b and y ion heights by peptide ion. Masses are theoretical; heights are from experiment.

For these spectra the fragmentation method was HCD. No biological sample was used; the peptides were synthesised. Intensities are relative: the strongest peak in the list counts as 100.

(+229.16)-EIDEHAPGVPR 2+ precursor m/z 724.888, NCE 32
(716.3664,100) b4
(587.3238,66) b3
(862.4530,64) y8
(175.1190,58) y1
(924.4624,48) b6
(525.3143,43) y5
(733.4104,35) y7
(359.2128,32) b1
(853.4253,30) b5
(272.1717,28) y2
(589.3062,23) b9++
(1090.5640,21) y10
(539.7720,20) b8++
(596.3515,18) y6
(977.4799,18) y9
(1177.6051,17) b9
(462.7349,17) b6++
(472.2969,13) b2
(1274.6578,12) b10
(427.2163,8) b5++
(1078.5366,5) b8

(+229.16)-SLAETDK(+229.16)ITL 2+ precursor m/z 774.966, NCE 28
(658.8950,100) b8++
(709.4188,100) b9++
(703.4915,75) y4
(602.3529,50) b7++
(846.4406,50) b6

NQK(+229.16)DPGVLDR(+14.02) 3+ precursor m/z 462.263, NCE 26
(670.3882,100) y6
(335.6978,58) y6++
(571.8402,46) y8++
(358.2004,35) b4++
(417.2456,28) y3
(573.3355,28) y5
(715.3936,27) b4
(300.6870,21) b3++
(243.1088,17) b2
(189.1346,14) y1
(785.4152,12) y7
(516.3140,10) y4
(484.7718,5) b7++
(304.1616,4) y2
(406.7268,4) b5++
(435.2375,4) b6++
(600.3667,2) b3